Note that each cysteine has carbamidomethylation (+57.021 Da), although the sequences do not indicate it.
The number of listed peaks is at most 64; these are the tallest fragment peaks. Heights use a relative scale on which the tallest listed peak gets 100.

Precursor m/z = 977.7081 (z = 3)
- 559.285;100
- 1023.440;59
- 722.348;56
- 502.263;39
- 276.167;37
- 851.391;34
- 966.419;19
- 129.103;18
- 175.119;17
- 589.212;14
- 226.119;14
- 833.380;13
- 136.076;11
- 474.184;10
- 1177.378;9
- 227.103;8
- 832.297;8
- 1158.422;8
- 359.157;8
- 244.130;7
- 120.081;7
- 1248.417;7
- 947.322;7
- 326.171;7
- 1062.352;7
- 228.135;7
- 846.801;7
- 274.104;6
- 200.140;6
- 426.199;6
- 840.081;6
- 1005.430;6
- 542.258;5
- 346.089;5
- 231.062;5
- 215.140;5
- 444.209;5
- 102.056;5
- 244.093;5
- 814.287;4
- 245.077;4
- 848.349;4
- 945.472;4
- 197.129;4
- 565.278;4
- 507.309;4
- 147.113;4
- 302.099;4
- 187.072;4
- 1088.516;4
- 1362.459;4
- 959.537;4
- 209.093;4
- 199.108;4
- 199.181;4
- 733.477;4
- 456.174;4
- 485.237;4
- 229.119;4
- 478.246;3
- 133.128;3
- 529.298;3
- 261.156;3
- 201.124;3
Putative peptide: KDDDGGEDDDAN[Deamidated]CNLICGDEYGPETR
Match confidence: fairly confident
Runners-up: KDDDGGEDDDANCN[Deamidated]LICGDEYGPETR (doubtful)
Localization is not certain.
Elemental formula: C114H171N33O54S2; Precursor mass error: -2.2 ppm; Share of listed intensity explained: 77%; Order not shown by the fragments: K1-D2, G5-D8, A11-N12, C13-C17, P23-E24
Annotated peaks, assuming the first:
- 559.285;100 [y5]
- 1023.440;59 [y9]
- 722.348;56 [y6]
- 502.263;39 [y4]
- 276.167;37 [y2]
- 851.391;34 [y7]
- 966.419;19 [y8]
- 129.103;18 [none]
- 175.119;17 [y1]
- 589.212;14 [none]
- 226.119;14 [b2-H2O]
- 833.380;13 [y7-H2O]
- 136.076;11 [immonium Y]
- 474.184;10 [b4]
- 1177.378;9 [none]
- 227.103;8 [b2-NH3]
- 832.297;8 [b8]
- 1158.422;8 [none]
- 359.157;8 [b3]
- 244.130;7 [b2]
- 120.081;7 [none]
- 1248.417;7 [b12]
- 947.322;7 [b9]
- 326.171;7 [none]
- 1062.352;7 [b10]
- 228.135;7 [NL internal]
- 846.801;7 [none]
- 274.104;6 [none]
- 200.140;6 [NL-CO internal]
- 426.199;6 [y7++]
- 840.081;6 [none]
- 1005.430;6 [y9-H2O]
- 542.258;5 [y5-NH3]
- 346.089;5 [DDD internal]
- 231.062;5 [DD internal]
- 215.140;5 [none]
- 444.209;5 [none]
- 102.056;5 [immonium E]
- 244.093;5 [GGE internal]
- 814.287;4 [b8-H2O]
- 245.077;4 [ED internal]
- 848.349;4 [none]
- 945.472;4 [none]
- 197.129;4 [none]
- 565.278;4 [none]
- 507.309;4 [none]
- 147.113;4 [none]
- 302.099;4 [GED internal]
- 187.072;4 [GE internal]
- 1088.516;4 [none]
- 1362.459;4 [none]
- 959.537;4 [none]
- 209.093;4 [none]
- 199.108;4 [none]
- 199.181;4 [none]
- 733.477;4 [none]
- 456.174;4 [b4-H2O]
- 485.237;4 [y4-NH3]
- 229.119;4 [none]
- 478.246;3 [none]
- 133.128;3 [none]
- 529.298;3 [none]
- 261.156;3 [none]
- 201.124;3 [none]

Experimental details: The sample was obtained from Homo sapiens. Sample details: material: T lymphocyte nuclei; silac mix: resting vs IL-2 stimulated 5 min. Ions fragmented via HCD.